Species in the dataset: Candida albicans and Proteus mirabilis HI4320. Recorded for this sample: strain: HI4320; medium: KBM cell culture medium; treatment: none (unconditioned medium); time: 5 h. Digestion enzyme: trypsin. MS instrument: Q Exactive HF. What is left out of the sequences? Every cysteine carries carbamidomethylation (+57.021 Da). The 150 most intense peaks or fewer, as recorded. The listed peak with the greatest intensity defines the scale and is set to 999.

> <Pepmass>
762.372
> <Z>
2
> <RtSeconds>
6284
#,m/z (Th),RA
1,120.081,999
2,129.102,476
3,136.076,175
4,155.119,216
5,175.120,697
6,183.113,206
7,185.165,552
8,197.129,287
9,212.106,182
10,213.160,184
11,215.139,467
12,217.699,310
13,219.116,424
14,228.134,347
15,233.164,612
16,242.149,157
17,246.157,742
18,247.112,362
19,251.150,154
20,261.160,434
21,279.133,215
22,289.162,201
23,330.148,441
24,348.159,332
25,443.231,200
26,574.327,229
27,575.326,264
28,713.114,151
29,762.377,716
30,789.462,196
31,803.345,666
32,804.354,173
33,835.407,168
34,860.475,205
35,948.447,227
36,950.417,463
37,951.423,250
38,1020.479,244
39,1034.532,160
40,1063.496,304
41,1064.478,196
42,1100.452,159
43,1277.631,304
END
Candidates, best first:
  M[Oxidation]VTLLFPACGENR, probability 99%
Modified residues: oxidation on M1 | Molecular formula: C65H106N18O20S2 | Monoisotopic mass: 1522.7272 Da | Intensity explained: 61% | Backbone bonds with an ion: 7 of 12 | Protein match: RNA polymerase-associated protein RapA (rapA, B4F2H6) | Organism: Proteus mirabilis | Neutral mass: 1522.729 Da
Peak annotations: [(175.120, "y1 +R"), (289.162, "y2 +N"), (803.345, "y7"), (950.417, "y8 +F"), (1063.496, "y9 +L"), (1277.631, "y11 +TL"), (247.112, "b2 +M[Oxidation]V"), (348.159, "b3 +T"), (574.327, "b5 +LL"), (183.113, "b2-64"), (330.148, "b3-18"), (443.231, "b4-18"), (219.116, "a2"), (762.377, "parent^2"), (197.129, "internal-TL-18"), (215.139, "internal-TL"), (233.164, "internal-LF-28"), (261.160, "internal-LF"), (120.081, "imm(F)"), (804.354, "y7+i"), (951.423, "y8+i")]